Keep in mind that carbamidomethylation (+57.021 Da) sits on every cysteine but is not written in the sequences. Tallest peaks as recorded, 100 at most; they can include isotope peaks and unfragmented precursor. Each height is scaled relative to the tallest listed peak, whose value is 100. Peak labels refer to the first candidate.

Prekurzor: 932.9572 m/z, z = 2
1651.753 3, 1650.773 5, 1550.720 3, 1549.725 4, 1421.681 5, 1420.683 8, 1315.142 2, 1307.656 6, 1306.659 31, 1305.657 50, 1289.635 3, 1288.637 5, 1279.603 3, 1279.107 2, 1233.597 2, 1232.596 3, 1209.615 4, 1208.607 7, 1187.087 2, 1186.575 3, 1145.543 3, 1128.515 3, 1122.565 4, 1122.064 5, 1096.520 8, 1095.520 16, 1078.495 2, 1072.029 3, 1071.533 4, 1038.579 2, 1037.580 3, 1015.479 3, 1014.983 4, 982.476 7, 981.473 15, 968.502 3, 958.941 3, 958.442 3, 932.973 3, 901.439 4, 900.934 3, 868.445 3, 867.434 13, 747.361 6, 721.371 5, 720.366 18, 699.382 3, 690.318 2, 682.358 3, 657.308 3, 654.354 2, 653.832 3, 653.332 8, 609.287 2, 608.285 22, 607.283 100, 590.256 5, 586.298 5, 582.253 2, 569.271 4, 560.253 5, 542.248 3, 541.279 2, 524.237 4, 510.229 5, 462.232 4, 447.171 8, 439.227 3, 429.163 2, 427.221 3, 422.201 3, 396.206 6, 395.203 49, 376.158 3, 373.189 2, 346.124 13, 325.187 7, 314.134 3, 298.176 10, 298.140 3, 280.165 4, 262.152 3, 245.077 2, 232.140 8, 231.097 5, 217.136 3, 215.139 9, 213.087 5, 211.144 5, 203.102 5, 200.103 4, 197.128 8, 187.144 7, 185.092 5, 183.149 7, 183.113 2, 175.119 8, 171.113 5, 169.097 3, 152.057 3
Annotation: 175.119 -> y1 | 232.140 -> y2 | 395.203 -> y3 | 510.229 -> y4 | 607.283 -> y5 | 720.366 -> y6 | 867.434 -> y7 | 981.473 -> y8 | 1095.520 -> y9 | 1208.607 -> y10 | 1305.657 -> y11 | 653.332 -> y11^2+ | 1420.683 -> y12 | 1549.725 -> y13 | 1650.773 -> y14 | 215.139 -> b2 | 560.253 -> b5 | 657.308 -> b6 | 1145.543 -> b10 | 590.256 -> y5-NH3 | 1078.495 -> y9-NH3 | 1288.637 -> y11-NH3 | 197.128 -> b2-H2O | 298.176 -> b3-H2O | 427.221 -> b4-H2O | 542.248 -> b5-H2O | 1128.515 -> b10-NH3 | 187.144 -> a2 | 183.149 -> PL-CO internal | 185.092 -> DP-CO internal | 203.102 -> TT internal | 211.144 -> PL internal | 213.087 -> DP internal | 231.097 -> TE internal | 245.077 -> ED internal | 325.187 -> PLN internal | 346.124 -> TED internal | 376.158 -> NNF internal | 439.227 -> PLNN internal | 447.171 -> TTED internal | 586.298 -> PLNNF internal | 699.382 -> PLNNFI internal | 396.206 -> y3 isotope | 608.285 -> y5 isotope | 609.287 -> y5 2nd isotope | 653.832 -> y11^2+ isotope | 721.371 -> y6 isotope | 982.476 -> y8 isotope | 1096.520 -> y9 isotope | 1209.615 -> y10 isotope | 1289.635 -> y11-NH3 isotope | 1306.659 -> y11 isotope | 1307.656 -> y11 2nd isotope | 1421.681 -> y12 isotope | 1550.720 -> y13 isotope
Assignment: ITTEDPLNNFIPDYGR
ID confidence: almost certain
Modifications: none; Monoisotopic mass: 1863.9003 Da; Error: -0.2 ppm; Bonds covered: 14 of 15; Protein's organism: Ruegeria pomeroyi; Neutral mass: 1863.900 Da; Order taken from the database: I1-T2

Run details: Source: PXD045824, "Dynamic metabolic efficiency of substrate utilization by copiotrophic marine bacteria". Organisms in this study: Alteromonas macleodii and Ruegeria pomeroyi DSS-3. Recorded for this sample: strain: DSS-3; material: cells; medium: glucose + acetate. enzyme=trypsin. The mass spectrometer used for acquisition was Orbitrap Fusion.